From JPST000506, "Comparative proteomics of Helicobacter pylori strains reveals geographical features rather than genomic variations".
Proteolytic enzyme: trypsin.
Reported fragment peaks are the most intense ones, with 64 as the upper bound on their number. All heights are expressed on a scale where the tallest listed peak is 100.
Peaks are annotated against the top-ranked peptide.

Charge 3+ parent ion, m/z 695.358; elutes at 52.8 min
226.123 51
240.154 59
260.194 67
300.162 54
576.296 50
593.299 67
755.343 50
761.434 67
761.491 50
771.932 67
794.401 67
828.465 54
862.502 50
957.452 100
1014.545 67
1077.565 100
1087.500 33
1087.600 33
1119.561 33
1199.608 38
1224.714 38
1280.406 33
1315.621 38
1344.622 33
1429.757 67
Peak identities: internal-DAL 300.162, b13++ 576.296, y7 761.434, y16++ 771.932, y17++ 828.465, y8 862.502, y11 1077.565, y15 1429.757
Top hit: NGADALISAGHSGATMGLATLR
P(correct): 0.90
Next best: none found
Molecular formula: C86H146N28O30S
Explained intensity: 37%
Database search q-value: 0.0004
Protein match: Phosphate acyltransferase (plsX, O24993)
Taxon: Helicobacter pylori
Precursor neutral mass: 2083.052 Da
Order not fixed by the main ion series: N1-A5, S8-H11, S12-G13, M16-R22